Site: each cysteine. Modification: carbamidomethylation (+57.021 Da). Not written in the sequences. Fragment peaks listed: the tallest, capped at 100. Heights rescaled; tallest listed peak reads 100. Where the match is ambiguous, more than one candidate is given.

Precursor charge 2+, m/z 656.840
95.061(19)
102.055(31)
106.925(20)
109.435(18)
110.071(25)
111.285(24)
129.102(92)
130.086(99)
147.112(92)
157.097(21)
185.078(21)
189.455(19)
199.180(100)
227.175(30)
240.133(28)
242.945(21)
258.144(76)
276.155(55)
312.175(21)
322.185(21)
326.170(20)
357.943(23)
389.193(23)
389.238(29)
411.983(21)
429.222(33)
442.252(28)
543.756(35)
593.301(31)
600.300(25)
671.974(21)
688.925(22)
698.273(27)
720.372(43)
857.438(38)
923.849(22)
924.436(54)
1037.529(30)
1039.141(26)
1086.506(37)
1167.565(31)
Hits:
1. LLNDHTTEIEK, probability 99%
Elemental formula: C56H93N15O21; Calculated monoisotopic mass: 1311.6670 Da; Explained intensity: 67%; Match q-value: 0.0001; Protein: Desmoplakin (DSP, A0A671Y523); Protein positions: 1540-1550; Organism: Sparus aurata; Precursor neutral mass: 1311.665 Da
Annotated peaks: 199.180: a2; 130.086: y1-17; 147.112: y1; 129.102: y1-18; 258.144: y2-18; 276.155: y2; 924.436: b8; 720.372: y6; 857.438: y7; 1086.506: y9; 543.756: y9^2; 429.222: y7^2; 593.301: b5; 102.055: imm E; 227.175: b2; 1037.529: b9; 389.238: y3; 600.300: y10^2; 110.071: imm H; 389.193: b7-18^2

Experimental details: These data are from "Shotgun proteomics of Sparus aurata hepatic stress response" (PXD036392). The sample was taken from Sparus aurata. Sample details: material: liver; trial: overcrowding; time: 54 days. Cleaved with trypsin. Acquisition instrument: Q Exactive.